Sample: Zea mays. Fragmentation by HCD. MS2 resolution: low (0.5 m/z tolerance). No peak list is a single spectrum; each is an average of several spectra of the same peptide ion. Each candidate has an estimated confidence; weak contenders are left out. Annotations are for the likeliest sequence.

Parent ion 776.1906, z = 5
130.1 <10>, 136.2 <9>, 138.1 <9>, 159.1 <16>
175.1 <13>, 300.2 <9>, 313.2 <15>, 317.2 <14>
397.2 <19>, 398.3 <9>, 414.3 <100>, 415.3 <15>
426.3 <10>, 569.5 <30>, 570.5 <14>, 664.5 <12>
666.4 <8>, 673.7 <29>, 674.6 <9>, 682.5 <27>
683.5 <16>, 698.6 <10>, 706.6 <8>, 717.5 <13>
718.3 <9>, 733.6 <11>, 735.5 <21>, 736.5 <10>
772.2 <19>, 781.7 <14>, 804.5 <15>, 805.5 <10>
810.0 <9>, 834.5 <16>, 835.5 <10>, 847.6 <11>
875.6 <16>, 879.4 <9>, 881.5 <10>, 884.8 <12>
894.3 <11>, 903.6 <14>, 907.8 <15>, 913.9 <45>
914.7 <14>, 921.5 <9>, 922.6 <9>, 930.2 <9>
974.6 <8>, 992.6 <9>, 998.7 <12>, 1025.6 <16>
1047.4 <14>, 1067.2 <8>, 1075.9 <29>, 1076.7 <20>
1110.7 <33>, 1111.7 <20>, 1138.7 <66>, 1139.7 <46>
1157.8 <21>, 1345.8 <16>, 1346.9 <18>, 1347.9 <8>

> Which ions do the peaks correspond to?
- 136.2: Y immonium
- 175.1: y1
- 569.5: y5
- 664.5: b6
- 666.4: y17 3+
- 682.5: y6
- 683.5: y6 isotope
- 698.6: y18 3+
- 706.6: b20-NH3 3+
- 735.5: b7
- 736.5: b7 isotope
- 781.7: y7
- 834.5: b8
- 835.5: b8 isotope
- 881.5: y23 3+
- 903.6: b9-H2O
- 913.9: y24 3+
- 921.5: b9
- 930.2: y16 2+
- 974.6: b10-H2O
- 992.6: b10
- 998.7: y17 2+
- 1047.4: y18 2+
- 1075.9: y19 2+
- 1110.7: y30 3+
- 1345.8: y12

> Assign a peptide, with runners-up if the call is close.
* IQHGLDAVSAM(ox)PTNLYGPHDNFHPENSHVLPALIR: 99%